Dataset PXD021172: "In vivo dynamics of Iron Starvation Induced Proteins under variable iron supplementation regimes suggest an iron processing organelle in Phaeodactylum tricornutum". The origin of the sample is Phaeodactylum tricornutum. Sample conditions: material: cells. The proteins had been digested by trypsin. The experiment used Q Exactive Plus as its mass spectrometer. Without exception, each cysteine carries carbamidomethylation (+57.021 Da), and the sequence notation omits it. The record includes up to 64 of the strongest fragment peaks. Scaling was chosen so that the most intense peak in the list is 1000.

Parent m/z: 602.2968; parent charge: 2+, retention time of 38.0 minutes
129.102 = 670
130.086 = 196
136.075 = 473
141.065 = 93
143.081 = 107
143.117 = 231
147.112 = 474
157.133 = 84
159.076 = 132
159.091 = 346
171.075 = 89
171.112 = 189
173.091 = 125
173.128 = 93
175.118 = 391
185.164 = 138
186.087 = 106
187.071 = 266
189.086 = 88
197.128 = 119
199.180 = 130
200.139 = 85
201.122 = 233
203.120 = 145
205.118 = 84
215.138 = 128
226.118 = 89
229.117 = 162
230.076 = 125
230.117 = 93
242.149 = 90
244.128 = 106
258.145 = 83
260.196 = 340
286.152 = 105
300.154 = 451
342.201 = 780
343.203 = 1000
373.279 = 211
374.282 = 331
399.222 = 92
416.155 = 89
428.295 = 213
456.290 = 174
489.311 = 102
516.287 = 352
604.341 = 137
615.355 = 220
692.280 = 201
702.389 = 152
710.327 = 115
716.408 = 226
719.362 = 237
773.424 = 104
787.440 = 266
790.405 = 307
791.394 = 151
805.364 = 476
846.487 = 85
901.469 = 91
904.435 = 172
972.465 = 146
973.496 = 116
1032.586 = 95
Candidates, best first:
1) DALVLEDESGR, probability 99%
Modifications: none
Calculated mass: 1202.5779 Da
Mass error: +1.0 ppm
Share of listed intensity explained: 16%
Source protein: DNA polymerase delta small subunit (PTTT1_LOCUS40083, A0A8J9TJ40)
Residues: 133-143
Taxon: Phaeodactylum tricornutum
Observed mass: 1202.579 Da
Residues the ladder does not order: D1-A2, E6-G10
Explained peaks: 175.118 = y1 | 692.280 = y6 | 805.364 = y7 | 904.435 = y8 | 187.071 = b2 | 300.154 = b3 | 399.222 = b4 | 159.076 = a2